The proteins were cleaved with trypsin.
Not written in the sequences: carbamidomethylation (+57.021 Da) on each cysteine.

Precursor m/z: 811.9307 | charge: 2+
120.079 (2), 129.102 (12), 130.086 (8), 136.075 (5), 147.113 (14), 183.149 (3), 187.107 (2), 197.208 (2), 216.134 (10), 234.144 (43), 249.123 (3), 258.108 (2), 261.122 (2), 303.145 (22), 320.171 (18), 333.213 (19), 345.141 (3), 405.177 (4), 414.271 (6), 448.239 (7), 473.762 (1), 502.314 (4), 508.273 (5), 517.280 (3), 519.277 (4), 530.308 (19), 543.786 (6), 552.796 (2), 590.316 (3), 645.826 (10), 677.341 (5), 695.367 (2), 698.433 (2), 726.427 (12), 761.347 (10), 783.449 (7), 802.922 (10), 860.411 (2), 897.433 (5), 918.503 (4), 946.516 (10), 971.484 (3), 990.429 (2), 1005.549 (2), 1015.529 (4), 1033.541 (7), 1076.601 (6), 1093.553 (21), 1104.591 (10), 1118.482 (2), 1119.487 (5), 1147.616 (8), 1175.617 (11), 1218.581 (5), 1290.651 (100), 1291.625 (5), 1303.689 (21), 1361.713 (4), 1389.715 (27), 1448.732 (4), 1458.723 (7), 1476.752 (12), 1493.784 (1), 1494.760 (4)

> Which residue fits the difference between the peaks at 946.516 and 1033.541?
They sit 87.025 apart, and that matches serine (S) (residue mass 87.032).

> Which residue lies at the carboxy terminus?
Lysine, written K.

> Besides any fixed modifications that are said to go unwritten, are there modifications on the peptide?
No modifications to list.

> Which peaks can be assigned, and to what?
147.11 [y1] | 234.14 [y2] | 333.21 [y3] | 448.24 [y4] | 519.28 [y5] | 590.32 [y6] | 677.34 [y7] | 897.43 [y9] | 1093.55 [y11] | 1303.69 [y13] | 320.17 [b2] | 530.31 [b4] | 726.43 [b6] | 783.45 [b7] | 946.52 [b8] | 473.76 [b8^2+] | 1033.54 [b9] | 517.28 [b9^2+] | 1104.59 [b10] | 552.80 [b10^2+] | 1175.62 [b11] | 1290.65 [b12] | 645.83 [b12^2+] | 1389.72 [b13] | 695.37 [b13^2+] | 1476.75 [b14] | 129.10 [y1-H2O] | 130.09 [y1-NH3] | 216.13 [y2-H2O] | 303.15 [b2-NH3] | 1015.53 [b9-H2O] | 508.27 [b9-H2O^2+] | 543.79 [b10-H2O^2+] | 1458.72 [b14-H2O] | 502.31 [a4] | 698.43 [a6] | 1005.55 [a9] | 1361.71 [a13] | 802.92 [precursor-H2O^2+] | 187.11 [internal VS] | 258.11 [internal AAD] | 345.14 [internal SAAD] | 136.08 [Y immonium]

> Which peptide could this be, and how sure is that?
1. YRPIPVGYSAADVSK (99%)

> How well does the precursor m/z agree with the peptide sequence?
Taking 811.9305 as the calculated m/z, the error equals +0.3 ppm.

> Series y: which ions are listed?
y1, y2, y3, y4, y5, y6, y7, y9, y11 and y13.

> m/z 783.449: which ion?
Peak at m/z 783.449, assigned b7: the first 7 residues (YRPIPVG), charge 1+.

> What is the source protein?
1,3-beta-glucanosyltransferase (SMACR_00788, A0A8S9A0L5), residues 191 to 205.